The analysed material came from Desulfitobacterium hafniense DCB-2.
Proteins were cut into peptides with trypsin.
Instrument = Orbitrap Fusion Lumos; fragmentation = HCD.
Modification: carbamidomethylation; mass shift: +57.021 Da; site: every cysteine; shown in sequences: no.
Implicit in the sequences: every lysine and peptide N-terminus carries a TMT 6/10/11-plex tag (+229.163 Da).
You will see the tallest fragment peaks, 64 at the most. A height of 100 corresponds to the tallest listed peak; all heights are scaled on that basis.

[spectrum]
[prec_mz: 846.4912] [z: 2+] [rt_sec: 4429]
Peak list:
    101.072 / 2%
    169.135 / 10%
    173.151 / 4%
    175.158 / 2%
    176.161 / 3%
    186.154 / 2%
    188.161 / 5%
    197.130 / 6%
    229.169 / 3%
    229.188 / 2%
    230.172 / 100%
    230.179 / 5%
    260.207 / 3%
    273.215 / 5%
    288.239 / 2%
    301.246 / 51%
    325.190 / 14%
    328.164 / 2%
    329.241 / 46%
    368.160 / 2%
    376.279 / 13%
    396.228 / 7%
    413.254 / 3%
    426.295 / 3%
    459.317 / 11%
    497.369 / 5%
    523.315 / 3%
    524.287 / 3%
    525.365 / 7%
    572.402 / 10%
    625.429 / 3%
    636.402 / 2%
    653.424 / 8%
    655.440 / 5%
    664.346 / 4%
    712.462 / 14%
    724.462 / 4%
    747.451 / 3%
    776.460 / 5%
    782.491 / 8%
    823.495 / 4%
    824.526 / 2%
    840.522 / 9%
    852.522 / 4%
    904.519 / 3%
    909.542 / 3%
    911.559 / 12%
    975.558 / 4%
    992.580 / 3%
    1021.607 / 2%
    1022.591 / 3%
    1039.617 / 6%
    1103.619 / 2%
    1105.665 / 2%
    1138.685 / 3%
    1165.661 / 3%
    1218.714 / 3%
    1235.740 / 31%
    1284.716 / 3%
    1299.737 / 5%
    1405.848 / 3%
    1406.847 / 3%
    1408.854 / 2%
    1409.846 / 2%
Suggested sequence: VPVQAQGM[Oxidation]LM[Oxidation]K
Estimated confidence: near certain
PTMs: oxidation on M8 and oxidation on M10 | Formula: C68[13C]8H132N16[15N]2O20S2 | Calculated monoisotopic mass: 1690.9516 Da | Cleavages seen: 10 of 10 | Source protein: Copper-exporting P-type ATPase (Dhaf_3727, B8FRI3) | Position in protein: 79-89 | Organism: Desulfitobacterium hafniense | Neutral mass: 1690.968 Da
Fragment matches: tag ion = 230.17, a1 = 301.25, b1 = 329.24, int(PVQ) = 325.19, y1 = 376.28, y2-CH4SO = 459.32, y3-CH4SO = 572.40, b4 = 653.42, b3 = 525.37, int(PVQA) = 396.23, y5-CH4SO = 776.46, y10-CH4SO = 1299.74, a3 = 497.37, b5 = 724.46, y7-CH4SO = 975.56, b6 = 852.52, b2 = 426.30, a4 = 625.43, b7 = 909.54, b8-CH4SO = 992.58, int(PVQAQ) = 524.29, y2 = 523.32, y6-CH4SO = 904.52, imm. Q = 101.07, a6 = 824.53, int(QAQ) = 328.16, b9-CH4SO = 1105.67, y3 = 636.40, y8-CH4SO = 1103.62